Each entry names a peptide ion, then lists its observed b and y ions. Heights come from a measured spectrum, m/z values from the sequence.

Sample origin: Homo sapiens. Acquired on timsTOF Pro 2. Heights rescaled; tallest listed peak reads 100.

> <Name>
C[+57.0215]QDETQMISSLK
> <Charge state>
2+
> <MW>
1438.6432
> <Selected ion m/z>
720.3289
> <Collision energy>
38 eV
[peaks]
289.0965, 41 "b2"; 404.1234, 100 "b3"; 434.2609, 100 "y4"; 533.1660, 74 "b4"; 547.3450, 48 "y5"; 634.2137, 64 "b5"; 678.3855, 44 "y6"; 762.2723, 38 "b6"
806.4440, 52 "y7"; 893.3128, 35 "b7"; 907.4918, 36 "y8"; 1036.5343, 27 "y9"; 1151.5613, 24 "y10"

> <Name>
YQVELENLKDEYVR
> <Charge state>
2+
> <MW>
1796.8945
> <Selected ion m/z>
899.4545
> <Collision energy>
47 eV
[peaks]
292.1292, 26 "b2"; 391.1976, 27 "b3"; 437.2507, 31 "y3"; 520.2402, 39 "b4"; 566.2933, 100 "y4"; 633.3243, 11 "b5"; 681.3203, 39 "y5"; 809.4152, 32 "y6"
922.4993, 28 "y7"; 989.4938, 42 "b8"; 1036.5422, 79 "y8"; 1165.5848, 51 "y9"; 1278.6688, 15 "y10"; 1407.7114, 10 "y11"; 1506.7799, 41 "y12"

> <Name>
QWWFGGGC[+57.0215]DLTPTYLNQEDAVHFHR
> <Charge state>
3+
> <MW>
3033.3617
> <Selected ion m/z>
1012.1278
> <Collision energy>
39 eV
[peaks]
315.1452, 57 "b2"; 596.3052, 71 "y4"; 648.2929, 91 "b4"; 683.3365, 46 "y11++"; 705.3143, 67 "b5"; 764.8682, 100 "y12++"; 766.4107, 29 "y6"; 863.9185, 70 "y14++"
881.4377, 33 "y7"; 979.3879, 11 "b8"; 1108.5131, 58 "y18++"; 1194.0453, 65 "y21++"; 1267.5795, 26 "y22++"

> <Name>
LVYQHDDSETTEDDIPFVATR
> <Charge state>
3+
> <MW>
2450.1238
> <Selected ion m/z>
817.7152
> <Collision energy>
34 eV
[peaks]
345.7003, 40 "y6++"; 347.2037, 27 "y3"; 446.2722, 25 "y4"; 479.7169, 28 "b8++"; 544.2382, 36 "b9++"; 581.7906, 28 "y10++"; 593.3406, 24 "y5"; 632.3144, 27 "y11++"
645.2858, 29 "b11++"; 682.8383, 42 "y12++"; 690.3933, 100 "y6"; 709.8071, 36 "b12++"; 756.3675, 6 "b6"; 767.3206, 43 "b13++"; 803.4774, 14 "y7"; 824.8341, 32 "b14++"
871.3945, 13 "b7"; 881.3761, 42 "b15++"; 918.5043, 20 "y8"; 958.4265, 37 "b8"; 1033.5312, 13 "y9"; 1087.4691, 24 "b9"; 1119.9929, 21 "y19++"; 1162.5739, 14 "y10"
1188.5167, 21 "b10"; 1263.6216, 17 "y11"; 1289.5645, 2 "b11"; 1533.6340, 18 "b13"; 1648.6609, 12 "b14"

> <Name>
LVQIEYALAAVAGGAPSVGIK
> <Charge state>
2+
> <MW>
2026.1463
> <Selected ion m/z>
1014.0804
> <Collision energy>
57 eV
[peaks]
317.2183, 22 "y3"; 341.2183, 48 "b3"; 416.2867, 24 "y4"; 454.3024, 15 "b4"; 503.3188, 25 "y5"; 583.3450, 30 "b5"; 600.3715, 100 "y6"; 671.4086, 39 "y7"
728.4301, 20 "y8"; 746.4083, 25 "b6"; 785.4516, 52 "y9"; 817.4454, 21 "b7"; 856.4887, 60 "y10"; 930.5295, 23 "b8"; 955.5571, 61 "y11"; 1001.5666, 16 "b9"
1026.5942, 36 "y12"; 1072.6038, 12 "b10"; 1097.6313, 14 "y13"; 1210.7155, 32 "y14"; 1281.7526, 9 "y15"; 1444.8158, 37 "y16"; 1573.8584, 4 "y17"

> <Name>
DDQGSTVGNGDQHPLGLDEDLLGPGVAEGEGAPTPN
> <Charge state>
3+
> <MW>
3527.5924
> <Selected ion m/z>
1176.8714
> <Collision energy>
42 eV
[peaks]
428.2140, 72 "y4"; 556.2726, 43 "y6"; 703.2893, 47 "b7"; 874.3537, 68 "b9"; 1041.4847, 97 "y11"; 1139.0170, 52 "b22++"; 1195.5590, 52 "y13"; 1252.5804, 41 "y14"
1294.0990, 100 "b26++"; 1551.2002, 35 "b32++"

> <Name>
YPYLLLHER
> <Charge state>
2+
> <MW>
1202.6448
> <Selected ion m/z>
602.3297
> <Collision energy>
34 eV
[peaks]
424.1867, 57 "b3"; 441.2205, 54 "y3"; 537.2708, 42 "b4"; 554.3045, 47 "y4"; 650.3548, 39 "b5"; 667.3886, 62 "y5"; 780.4727, 54 "y6"; 943.5359, 100 "y7"
1040.5887, 40 "y8"

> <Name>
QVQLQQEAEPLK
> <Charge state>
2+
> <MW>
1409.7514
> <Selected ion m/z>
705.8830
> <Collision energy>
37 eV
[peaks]
357.2496, 100 "y3"; 557.3293, 38 "y5"; 686.3719, 50 "y6"; 814.4305, 48 "y7"; 925.4738, 46 "b8"; 942.4891, 64 "y8"; 1055.5731, 50 "y9"; 1264.6532, 55 "b11"

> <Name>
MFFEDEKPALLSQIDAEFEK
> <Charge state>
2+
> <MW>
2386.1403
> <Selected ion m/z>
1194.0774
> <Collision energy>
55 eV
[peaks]
276.1554, 96 "y2"; 423.2238, 26 "y3"; 552.2664, 61 "y4"; 555.2272, 29 "b4"; 623.3035, 54 "y5"; 670.2542, 60 "b5"; 738.3304, 46 "y6"; 799.2967, 76 "b6"
851.4146, 41 "y7"; 927.3917, 21 "b7"; 979.4731, 45 "y8"; 1024.4445, 22 "b8"; 1066.5051, 46 "y9"; 1095.4816, 100 "b9"; 1179.5892, 45 "y10"; 1208.5657, 27 "b10"
1321.6497, 100 "b11"; 1460.7632, 25 "y13"

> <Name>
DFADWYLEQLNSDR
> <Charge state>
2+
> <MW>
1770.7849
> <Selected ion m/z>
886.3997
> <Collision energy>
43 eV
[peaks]
449.1667, 100 "b4"; 604.3049, 55 "y5"; 635.2460, 61 "b5"; 732.3635, 95 "y6"; 798.3093, 54 "b6"; 861.4061, 67 "y7"; 974.4902, 95 "y8"; 1040.4360, 71 "b8"
1137.5535, 31 "y9"; 1509.6969, 60 "y12"

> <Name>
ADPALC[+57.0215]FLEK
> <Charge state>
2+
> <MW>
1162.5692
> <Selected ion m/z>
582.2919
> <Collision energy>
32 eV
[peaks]
389.2395, 100 "y3"; 536.3079, 85 "y4"; 696.3385, 41 "y5"; 809.4226, 58 "y6"; 880.4597, 88 "y7"; 977.5125, 46 "y8"

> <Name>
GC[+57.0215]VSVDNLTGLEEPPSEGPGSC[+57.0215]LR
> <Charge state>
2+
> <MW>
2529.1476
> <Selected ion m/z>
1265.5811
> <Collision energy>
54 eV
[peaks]
875.4040, 24 "y8"; 946.4299, 100 "b9"; 962.4360, 44 "y9"; 1156.5415, 39 "y11"; 1374.6206, 53 "b13"

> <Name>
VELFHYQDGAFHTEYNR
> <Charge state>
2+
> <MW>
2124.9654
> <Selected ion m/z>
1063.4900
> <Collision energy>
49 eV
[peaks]
626.3297, 94 "b5"; 682.3155, 46 "y5"; 789.3930, 100 "b6"; 819.3744, 69 "y6"; 966.4428, 51 "y7"; 1032.4785, 72 "b8"; 1089.5000, 38 "b9"; 1094.5013, 35 "y9"
1209.5283, 28 "y10"; 1500.6503, 34 "y12"